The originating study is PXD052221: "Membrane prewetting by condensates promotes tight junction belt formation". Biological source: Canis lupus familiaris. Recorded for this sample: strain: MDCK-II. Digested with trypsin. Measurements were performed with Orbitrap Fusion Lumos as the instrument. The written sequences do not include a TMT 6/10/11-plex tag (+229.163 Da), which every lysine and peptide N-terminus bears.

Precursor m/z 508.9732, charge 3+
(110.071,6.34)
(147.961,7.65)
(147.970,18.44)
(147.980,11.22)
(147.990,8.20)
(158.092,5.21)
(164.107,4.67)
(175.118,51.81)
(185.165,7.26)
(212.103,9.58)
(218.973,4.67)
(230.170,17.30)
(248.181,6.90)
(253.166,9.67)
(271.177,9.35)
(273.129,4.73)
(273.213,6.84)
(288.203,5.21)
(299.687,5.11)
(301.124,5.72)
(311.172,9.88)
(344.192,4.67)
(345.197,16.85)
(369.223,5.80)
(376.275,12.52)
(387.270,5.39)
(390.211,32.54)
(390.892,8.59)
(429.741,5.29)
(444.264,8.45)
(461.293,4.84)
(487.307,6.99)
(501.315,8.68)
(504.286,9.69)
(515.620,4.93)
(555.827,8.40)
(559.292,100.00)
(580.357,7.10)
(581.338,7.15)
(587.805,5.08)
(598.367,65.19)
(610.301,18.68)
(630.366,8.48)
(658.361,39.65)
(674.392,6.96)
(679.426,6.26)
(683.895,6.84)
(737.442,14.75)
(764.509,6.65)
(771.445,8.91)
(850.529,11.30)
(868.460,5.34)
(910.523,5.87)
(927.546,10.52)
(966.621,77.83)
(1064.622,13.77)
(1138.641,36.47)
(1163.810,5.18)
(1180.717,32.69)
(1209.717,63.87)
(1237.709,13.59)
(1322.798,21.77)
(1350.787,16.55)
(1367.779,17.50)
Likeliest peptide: DVDVIRPNVIR - 0.99
Modified residues: only the fixed ones
Elemental formula: C64[13C]4H118N19[15N]O19
Calculated mass: 1523.8987 Da
Share of listed intensity explained: 72%
Bonds covered: 10 of 10
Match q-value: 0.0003
Measured neutral mass: 1523.898 Da
Order not fixed by the main ion series: none
Peak annotations: 559.292 (b3), 966.621 (y8), 598.367 (y5), 1209.717 (a9), 175.118 (y1), 658.361 (b4), 1138.641 (b8), 1180.717 (y10), 1322.798 (a10), 230.170 (tag ion), 345.197 (b1), 1350.787 (b10), 737.442 (y6-17), 1064.622 (y9-17), 1237.709 (b9), 850.529 (y7-17), 927.546 (b6), 311.172 (int(PNV)), 504.286 (b7-17^2+), 212.103 (int(PN)), 271.177 (y2-17), 771.445 (b5), 501.315 (y4), 630.366 (a4), 444.264 (b2), 581.338 (y5-17), 910.523 (b6-17), 369.223 (y6-17^2+), 387.270 (y3), 288.203 (y2), 158.092 (y1-17), 299.687 (y5^2+)